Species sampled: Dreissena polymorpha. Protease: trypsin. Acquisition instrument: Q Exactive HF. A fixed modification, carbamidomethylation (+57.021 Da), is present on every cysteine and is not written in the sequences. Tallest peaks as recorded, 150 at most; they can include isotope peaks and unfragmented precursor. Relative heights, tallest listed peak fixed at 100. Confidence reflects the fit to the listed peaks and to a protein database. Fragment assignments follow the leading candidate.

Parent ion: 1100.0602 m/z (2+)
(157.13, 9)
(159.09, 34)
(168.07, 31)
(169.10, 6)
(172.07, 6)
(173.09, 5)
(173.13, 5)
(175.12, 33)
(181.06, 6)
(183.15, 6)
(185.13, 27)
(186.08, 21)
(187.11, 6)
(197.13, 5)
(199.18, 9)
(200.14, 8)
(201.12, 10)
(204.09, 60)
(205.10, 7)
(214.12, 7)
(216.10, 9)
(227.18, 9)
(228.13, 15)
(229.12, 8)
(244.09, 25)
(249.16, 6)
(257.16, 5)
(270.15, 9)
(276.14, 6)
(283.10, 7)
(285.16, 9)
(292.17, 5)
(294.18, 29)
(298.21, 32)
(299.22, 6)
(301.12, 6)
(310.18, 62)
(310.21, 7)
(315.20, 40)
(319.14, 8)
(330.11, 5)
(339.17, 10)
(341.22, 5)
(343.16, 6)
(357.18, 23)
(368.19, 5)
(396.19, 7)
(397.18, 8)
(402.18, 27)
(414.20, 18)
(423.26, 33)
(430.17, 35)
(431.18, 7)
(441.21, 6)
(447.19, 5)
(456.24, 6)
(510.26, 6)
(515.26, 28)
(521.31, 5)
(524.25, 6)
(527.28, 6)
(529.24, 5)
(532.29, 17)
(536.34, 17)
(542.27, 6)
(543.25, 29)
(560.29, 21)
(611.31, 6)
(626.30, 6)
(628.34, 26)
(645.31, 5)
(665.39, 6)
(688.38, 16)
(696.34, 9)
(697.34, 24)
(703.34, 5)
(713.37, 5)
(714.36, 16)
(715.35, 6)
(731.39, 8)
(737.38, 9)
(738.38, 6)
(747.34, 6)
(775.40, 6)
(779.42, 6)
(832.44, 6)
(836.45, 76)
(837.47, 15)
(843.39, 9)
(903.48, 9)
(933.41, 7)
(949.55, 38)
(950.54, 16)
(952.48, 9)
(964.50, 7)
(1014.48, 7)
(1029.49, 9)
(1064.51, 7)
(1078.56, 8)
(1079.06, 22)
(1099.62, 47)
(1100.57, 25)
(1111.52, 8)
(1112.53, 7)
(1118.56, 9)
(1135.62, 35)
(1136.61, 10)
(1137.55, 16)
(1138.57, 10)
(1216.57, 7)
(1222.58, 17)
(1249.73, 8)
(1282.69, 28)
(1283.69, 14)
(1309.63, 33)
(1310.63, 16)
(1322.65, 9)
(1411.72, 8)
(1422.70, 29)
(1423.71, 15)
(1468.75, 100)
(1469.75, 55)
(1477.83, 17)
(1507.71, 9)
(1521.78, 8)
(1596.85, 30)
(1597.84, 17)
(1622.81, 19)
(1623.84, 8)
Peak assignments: W immonium 159.09; b3+ 276.14; GNE-H2O internal 283.10; GNL internal 285.16; y2-H2O+ 292.17; GNE internal 301.12; y2+ 310.18; FGN internal 319.14; NEI-H2O internal 339.17; NEI internal 357.18; LGNE internal 414.20; y3+ 423.26; b5-NH3+ 430.17; b5+ 447.19; b10-NH3++ 524.25; a6+ 532.29; y4+ 536.34; b6-H2O+ 542.27; b6-NH3+ 543.25; b6+ 560.29; y5+ 665.39; b7-H2O+ 713.37; b7-NH3+ 714.36; b7+ 731.39; y6+ 779.42; y7+ 836.45; y8+ 949.55; b10+ 1064.51; y9+ 1135.62; y9+ M+1 1136.61; y10+ 1282.69; y10+ M+1 1283.69; y11+ 1411.72; y12+ 1468.75; y12+ M+1 1469.75; y13-NH3+ 1622.81
Top hit: AGFGNLK[+43.0058]GEFWLGNEIIYK, probability 90%
Mass error: -4.6 ppm | Bonds covered: 14 of 18 | Protein: Fibrinogen C-terminal domain-containing protein (DPMN_145812, A0A9D4J1J3) | Precursor neutral mass: 2198.106 Da | Residues the ladder does not order: A1-F3, G4-N5, Y18-K19